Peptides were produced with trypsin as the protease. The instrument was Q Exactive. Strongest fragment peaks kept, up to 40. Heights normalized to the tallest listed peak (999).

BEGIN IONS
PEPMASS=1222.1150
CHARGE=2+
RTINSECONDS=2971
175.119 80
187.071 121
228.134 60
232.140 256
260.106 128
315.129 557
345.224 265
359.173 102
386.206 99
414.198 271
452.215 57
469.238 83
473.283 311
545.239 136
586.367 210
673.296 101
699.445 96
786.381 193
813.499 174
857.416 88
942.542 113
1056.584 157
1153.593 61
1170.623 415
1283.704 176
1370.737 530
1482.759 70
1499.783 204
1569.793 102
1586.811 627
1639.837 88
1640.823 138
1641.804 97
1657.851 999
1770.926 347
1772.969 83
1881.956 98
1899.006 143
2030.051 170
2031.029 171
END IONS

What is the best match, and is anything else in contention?
GEQVMQIASESINNENLLQLGR (secure, 99%)

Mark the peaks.
175.12 → y1
187.07 → b2
228.13 → QV internal
232.14 → y2
260.11 → MQ internal
315.13 → b3
345.22 → y3
359.17 → QVM internal
386.21 → a4
414.20 → b4
473.28 → y4
545.24 → b5
586.37 → y5
673.30 → b6
699.45 → y6
786.38 → b7
813.50 → y7
857.42 → b8
942.54 → y8
1056.58 → y9
1153.59 → y10-NH3
1170.62 → y10
1283.70 → y11
1370.74 → y12
1482.76 → y13-NH3
1499.78 → y13
1569.79 → y14-NH3
1586.81 → y14
1639.84 → y15-H2O
1640.82 → y15-NH3
1657.85 → y15
1770.93 → y16
1881.96 → y17-NH3
1899.01 → y17

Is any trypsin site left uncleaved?
It has none.

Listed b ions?
b2, b3, b4, b5, b6, b7 and b8.

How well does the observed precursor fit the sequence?
With a calculated m/z of 1222.1159, the error comes to -0.8 ppm.